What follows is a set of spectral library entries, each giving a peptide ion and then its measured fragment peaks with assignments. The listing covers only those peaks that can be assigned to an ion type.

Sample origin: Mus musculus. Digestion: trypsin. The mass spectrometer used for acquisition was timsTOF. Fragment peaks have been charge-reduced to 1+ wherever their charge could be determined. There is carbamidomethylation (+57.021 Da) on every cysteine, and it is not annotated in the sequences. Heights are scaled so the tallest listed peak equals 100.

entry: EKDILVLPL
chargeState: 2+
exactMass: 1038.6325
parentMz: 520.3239
peaks:
  72.081: 23  # immonium V
  84.045: 7  # immonium E-H2O
  84.081: 9  # immonium K-NH3
  86.097: 81  # immonium L/I
  88.040: 3  # immonium D
  102.055: 5  # a1
  132.102: 6  # y1
  201.124: 5  # int DI-CO
  211.145: 5  # y2-H2O
  227.176: 2  # int IL
  229.117: 4  # int DI
  229.154: 100  # y2
  240.134: 5  # b2-H2O
  258.144: 3  # b2
  342.202: 4  # int DIL
  342.238: 3  # y3
  355.161: 3  # b3-H2O
  373.172: 3  # b3
  441.270: 2  # int DILV
  468.244: 7  # b4-H2O
  486.254: 4  # b4
  581.327: 3  # b5-H2O
  599.338: 2  # b5
  680.402: 4  # b6-H2O
  698.412: 5  # b6
  811.490: 3  # b7
Confidence: 99%